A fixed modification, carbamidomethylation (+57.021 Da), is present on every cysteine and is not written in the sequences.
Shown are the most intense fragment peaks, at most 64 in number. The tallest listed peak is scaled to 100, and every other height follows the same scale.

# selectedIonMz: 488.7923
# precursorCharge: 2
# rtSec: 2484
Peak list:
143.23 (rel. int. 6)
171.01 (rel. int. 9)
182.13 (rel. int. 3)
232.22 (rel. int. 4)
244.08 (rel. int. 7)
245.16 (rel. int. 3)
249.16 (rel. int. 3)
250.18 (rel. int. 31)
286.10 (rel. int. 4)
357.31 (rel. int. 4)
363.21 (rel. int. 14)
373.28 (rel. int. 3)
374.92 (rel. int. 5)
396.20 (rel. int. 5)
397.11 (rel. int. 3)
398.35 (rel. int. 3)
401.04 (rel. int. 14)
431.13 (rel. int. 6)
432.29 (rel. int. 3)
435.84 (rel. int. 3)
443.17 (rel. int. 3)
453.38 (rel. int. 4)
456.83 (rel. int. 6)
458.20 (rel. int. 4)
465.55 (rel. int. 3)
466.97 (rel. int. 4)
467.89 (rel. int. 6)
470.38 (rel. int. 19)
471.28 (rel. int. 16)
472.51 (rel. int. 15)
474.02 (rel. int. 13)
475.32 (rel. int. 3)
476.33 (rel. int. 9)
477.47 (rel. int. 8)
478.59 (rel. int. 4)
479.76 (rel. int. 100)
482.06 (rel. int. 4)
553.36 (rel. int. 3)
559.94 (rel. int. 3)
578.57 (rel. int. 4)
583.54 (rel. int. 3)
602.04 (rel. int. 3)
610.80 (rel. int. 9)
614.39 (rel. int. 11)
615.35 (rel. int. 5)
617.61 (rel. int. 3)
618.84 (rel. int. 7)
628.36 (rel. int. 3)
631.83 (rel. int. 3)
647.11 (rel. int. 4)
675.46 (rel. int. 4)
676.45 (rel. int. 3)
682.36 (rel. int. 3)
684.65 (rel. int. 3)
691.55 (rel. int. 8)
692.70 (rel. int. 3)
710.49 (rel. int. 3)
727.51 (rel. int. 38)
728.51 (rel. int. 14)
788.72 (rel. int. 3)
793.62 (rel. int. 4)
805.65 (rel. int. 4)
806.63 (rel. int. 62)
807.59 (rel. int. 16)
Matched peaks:
ion	m/z
y2 +PK[Label:13C(6)]	250.18
y3 +L	363.21
y4 +I	476.33
y6 +SQ	691.55
y7 +D	806.63
b2 +AV	171.01
b3 +D	286.10
b4 +S	373.28
b6 +QI	614.39
b7 +L	727.51
y2-H2O	232.22
b7-NH3	710.49
a2	143.23
precursor-H2O^2+	479.76
b6 13C	615.35
y6 13C	692.70
b7 13C	728.51
y7 13C	807.59
Putative peptide: AVDSQILPK[Label:13C(6)]
Match confidence: 99%
PTMs: a heavy SILAC label on K9
Elemental formula: C37[13C]6H75N11O14
Calculated monoisotopic mass: 975.5696 Da
Share of listed intensity explained: 58%
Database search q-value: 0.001
Protein's organism: Homo sapiens
Measured neutral mass: 975.570 Da
Order taken from the database: A1-V2, P8-K9

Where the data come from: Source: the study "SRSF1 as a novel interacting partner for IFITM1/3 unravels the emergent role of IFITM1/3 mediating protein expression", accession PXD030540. Organism(s): Homo sapiens. Streptavidin pull-down of SBP-IFITM1 or empty SBP vector from SILAC-labelled SiHa cells; light and heavy eluates mixed; FASP trypsin digestion; C18 desalting; nano-LC C18 (50 cm) Orbitrap Elite Top20 DDA. The sample: strain: SiHa; material: cell lysate streptavidin pull-down eluate; time: 24 h after transfection; extract: streptavidin affinity purification; silac mix: SBP-IFITM1 pull-down vs SBP-empty vector pull-down. Enzymatic digestion was performed using trypsin. Fragmentation: CID; instrument: LTQ Orbitrap Elite. Fragment masses are of low resolution, good to about 0.5 m/z.